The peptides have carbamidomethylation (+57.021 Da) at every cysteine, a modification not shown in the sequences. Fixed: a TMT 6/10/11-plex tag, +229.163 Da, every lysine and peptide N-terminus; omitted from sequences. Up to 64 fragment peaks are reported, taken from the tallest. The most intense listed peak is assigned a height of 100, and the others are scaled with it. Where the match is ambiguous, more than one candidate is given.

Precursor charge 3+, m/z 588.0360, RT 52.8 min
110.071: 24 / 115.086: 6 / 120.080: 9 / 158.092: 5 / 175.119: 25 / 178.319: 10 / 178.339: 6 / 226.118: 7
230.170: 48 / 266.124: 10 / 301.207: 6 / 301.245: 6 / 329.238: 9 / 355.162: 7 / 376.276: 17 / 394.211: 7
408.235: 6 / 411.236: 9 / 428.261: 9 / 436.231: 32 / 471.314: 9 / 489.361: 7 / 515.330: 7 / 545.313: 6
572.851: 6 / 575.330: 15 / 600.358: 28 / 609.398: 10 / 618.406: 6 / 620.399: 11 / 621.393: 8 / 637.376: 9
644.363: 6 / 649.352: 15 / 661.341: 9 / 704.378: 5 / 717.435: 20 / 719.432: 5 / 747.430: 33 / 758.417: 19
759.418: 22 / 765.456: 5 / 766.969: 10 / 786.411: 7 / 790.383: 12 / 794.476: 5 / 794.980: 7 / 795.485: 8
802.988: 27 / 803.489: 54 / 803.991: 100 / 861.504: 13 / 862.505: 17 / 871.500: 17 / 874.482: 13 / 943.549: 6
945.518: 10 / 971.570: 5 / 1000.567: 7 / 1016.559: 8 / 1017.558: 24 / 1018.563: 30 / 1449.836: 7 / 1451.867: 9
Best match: VSELKEELK (confidence 90%)
Modifications: only the fixed ones
Theoretical neutral mass: 1761.0856 Da
Matched intensity: 16%
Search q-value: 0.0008
Protein: Heterogeneous nuclear ribonucleoprotein U (HNRNPU, Q00839)
Protein's organism: Homo sapiens
Neutral mass: 1761.086 Da
Residues whose order the peaks leave open: S2-E3, L4-E6
What each peak is: 376.276 (y(1)), 489.361 (y(2)), 618.406 (y(3)), 609.398 (y(6)++), 717.435 (y(8)++), 329.238 (b(1)), 545.313 (b(3)), 572.851 (b(6)++), 637.376 (b(7)++), 301.245 (a(1)), 230.170 (tag ion)

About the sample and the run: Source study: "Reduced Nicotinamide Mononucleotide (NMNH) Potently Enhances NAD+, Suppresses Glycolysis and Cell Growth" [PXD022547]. This one is from Homo sapiens. Conditions of this sample: material: cultured cells. Enzymatic digestion was performed using trypsin. Spectra were recorded on Orbitrap Fusion Lumos using HCD fragmentation.